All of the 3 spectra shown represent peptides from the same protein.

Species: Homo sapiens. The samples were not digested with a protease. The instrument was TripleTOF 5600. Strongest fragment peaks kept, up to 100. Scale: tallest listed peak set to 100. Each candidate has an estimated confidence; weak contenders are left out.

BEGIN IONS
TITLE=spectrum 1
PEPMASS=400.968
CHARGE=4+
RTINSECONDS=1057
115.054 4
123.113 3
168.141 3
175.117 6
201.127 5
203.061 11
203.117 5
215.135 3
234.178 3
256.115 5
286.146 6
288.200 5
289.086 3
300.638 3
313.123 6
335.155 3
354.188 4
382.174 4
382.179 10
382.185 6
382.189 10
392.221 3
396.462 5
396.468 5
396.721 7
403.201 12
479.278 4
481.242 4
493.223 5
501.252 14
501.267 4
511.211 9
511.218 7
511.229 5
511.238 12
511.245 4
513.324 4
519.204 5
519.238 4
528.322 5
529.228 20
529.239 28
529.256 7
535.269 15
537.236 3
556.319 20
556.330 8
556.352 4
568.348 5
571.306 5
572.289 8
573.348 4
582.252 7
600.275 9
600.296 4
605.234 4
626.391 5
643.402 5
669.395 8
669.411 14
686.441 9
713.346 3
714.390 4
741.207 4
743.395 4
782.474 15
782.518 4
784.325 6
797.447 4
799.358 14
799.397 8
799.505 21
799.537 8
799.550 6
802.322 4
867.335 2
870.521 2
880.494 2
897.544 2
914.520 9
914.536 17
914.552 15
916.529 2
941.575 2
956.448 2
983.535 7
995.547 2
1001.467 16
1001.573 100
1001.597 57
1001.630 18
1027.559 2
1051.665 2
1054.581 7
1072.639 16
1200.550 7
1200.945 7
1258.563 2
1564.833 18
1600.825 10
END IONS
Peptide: ERNEASDLLERLR (99%)
Explained peaks:
- y1+, 175.117
- y2+, 288.200
- y4+, 573.348
- y5+, 686.441
- y6+, 799.505
- y7+, 914.536
- y8+, 1001.573
- y9+, 1072.639
- b2+, 286.146
- b4+, 529.239
- b5+, 600.275
- b5++, 300.638
- b7+, 802.322
- y4-NH3+, 556.319
- y5-NH3+, 669.411
- y6-NH3+, 782.474
- y7-NH3+, 897.544
- y8-H2O+, 983.535
- y9-H2O+, 1054.581
- b3-H2O+, 382.185
- b4-H2O+, 511.229
- b4-H2O++, 256.115
- b5-H2O+, 582.252
- b6-H2O++, 335.155
- b7-H2O+, 784.325
- parent-H2O++++, 396.462
- parent-NH3++++, 396.721
- parent+, 1600.825

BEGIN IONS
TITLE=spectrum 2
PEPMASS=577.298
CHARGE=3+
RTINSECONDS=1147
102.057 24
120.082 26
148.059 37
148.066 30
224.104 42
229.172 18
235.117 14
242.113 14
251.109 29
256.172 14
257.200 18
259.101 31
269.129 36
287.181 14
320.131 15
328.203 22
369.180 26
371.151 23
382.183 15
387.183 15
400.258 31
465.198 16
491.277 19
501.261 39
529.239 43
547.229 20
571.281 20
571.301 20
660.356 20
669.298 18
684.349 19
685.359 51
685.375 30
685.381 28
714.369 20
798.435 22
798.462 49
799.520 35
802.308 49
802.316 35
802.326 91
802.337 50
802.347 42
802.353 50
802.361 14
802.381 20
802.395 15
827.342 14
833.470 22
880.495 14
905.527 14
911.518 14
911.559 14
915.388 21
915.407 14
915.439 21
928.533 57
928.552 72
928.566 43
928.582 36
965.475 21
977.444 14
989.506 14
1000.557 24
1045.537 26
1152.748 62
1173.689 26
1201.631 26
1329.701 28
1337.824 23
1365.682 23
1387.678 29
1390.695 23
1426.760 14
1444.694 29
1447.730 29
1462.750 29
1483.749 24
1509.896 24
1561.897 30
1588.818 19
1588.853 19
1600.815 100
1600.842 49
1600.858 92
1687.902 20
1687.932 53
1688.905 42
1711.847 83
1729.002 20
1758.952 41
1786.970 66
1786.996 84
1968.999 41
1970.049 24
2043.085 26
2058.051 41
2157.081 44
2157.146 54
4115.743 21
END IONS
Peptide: ERNEASDLLERLRE (99%)
Explained peaks:
- y1+, 148.059
- y4++, 287.181
- y7+, 928.552
- y10+, 1201.631
- y12+, 1444.694
- y13+, 1600.842
- b4+, 529.239
- b7+, 802.337
- b8+, 915.407
- b12+, 1426.760
- y5-NH3+, 685.359
- y6-NH3+, 798.435
- y7-NH3+, 911.518
- y12-NH3++, 714.369
- b2-NH3+, 269.129
- b3-H2O+, 382.183
- b6-H2O+, 669.298
- a1+, 102.057
- parent-H2O+++, 571.301

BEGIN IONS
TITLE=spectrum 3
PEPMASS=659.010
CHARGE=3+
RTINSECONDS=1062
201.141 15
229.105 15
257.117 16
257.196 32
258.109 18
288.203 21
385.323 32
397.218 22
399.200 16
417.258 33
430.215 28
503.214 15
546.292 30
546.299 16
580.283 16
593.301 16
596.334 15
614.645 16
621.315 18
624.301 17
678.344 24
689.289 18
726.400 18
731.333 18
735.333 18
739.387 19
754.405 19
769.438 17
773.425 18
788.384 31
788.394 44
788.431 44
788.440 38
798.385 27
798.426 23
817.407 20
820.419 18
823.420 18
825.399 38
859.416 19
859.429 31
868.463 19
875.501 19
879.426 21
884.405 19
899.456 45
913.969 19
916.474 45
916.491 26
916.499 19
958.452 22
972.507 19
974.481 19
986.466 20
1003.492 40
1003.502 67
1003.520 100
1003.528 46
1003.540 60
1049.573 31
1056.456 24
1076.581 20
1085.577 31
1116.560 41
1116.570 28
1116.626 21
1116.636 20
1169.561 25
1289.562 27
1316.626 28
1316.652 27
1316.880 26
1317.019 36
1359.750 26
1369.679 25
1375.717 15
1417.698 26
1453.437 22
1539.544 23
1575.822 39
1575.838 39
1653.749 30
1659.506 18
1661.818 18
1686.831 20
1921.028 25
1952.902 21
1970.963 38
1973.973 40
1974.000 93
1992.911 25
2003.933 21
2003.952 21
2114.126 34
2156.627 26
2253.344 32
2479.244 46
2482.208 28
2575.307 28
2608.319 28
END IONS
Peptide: AQKSQSTQISQELEELR (99%)
Explained peaks:
- y2+, 288.203
- y3+, 417.258
- y4+, 546.292
- y6+, 788.431
- y7+, 916.474
- y8+, 1003.502
- y9+, 1116.570
- b8+, 859.429
- b8++, 430.215
- b9+, 972.507
- b12+, 1316.652
- y7-NH3+, 899.456
- y8-NH3+, 986.466
- y15-H2O++, 879.426
- b4-H2O+, 397.218
- b11-H2O+, 1169.561

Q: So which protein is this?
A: Low affinity immunoglobulin epsilon Fc receptor (FCER2, P06734).

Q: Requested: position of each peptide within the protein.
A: AQKSQSTQISQELEELR (80-96), ERNEASDLLERLR (130-142), ERNEASDLLERLRE (130-143).

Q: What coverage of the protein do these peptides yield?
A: That is 31 of 321 residues, so 10%.